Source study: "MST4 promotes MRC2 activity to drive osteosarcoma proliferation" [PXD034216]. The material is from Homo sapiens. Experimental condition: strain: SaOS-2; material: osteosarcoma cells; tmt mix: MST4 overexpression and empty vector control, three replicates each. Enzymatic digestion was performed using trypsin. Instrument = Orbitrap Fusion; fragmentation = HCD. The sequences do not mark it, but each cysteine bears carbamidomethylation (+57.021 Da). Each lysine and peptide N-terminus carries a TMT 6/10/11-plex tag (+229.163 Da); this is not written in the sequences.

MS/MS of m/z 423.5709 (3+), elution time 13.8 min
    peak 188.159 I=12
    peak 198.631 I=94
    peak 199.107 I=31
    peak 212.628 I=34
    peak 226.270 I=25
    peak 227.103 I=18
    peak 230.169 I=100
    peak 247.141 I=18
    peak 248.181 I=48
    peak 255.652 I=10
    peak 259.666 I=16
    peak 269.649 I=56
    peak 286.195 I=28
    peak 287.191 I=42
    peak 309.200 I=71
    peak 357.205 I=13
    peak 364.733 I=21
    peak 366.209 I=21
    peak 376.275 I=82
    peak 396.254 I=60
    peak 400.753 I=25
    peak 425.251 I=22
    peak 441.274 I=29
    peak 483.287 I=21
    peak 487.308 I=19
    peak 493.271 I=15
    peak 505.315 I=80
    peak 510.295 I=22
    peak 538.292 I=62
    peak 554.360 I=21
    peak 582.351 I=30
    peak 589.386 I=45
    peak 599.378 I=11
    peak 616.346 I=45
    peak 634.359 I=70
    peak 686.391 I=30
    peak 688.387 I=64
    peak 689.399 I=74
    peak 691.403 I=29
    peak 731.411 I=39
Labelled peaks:
  376.275 y1
  505.315 y2
  634.359 y3
  731.411 y4
  366.209 y4++
  287.191 b1
  212.628 b2++
  538.292 b3
  269.649 b3++
  487.308 y2-H2O
  616.346 y3-H2O
  357.205 y4-H2O++
  396.254 a2
  510.295 a3
  199.107 internal PE-CO
  227.103 internal PE
  230.169 cleaved tag
Candidate: GHNPEEK (prob. 0.99)
Modifications: only the fixed ones
Precursor error: -1.4 ppm
Share of listed intensity explained: 51%
Bond coverage: 6 of 6
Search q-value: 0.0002
Protein's organism: Homo sapiens
Observed mass: 1267.691 Da
Stretches of unproven order: none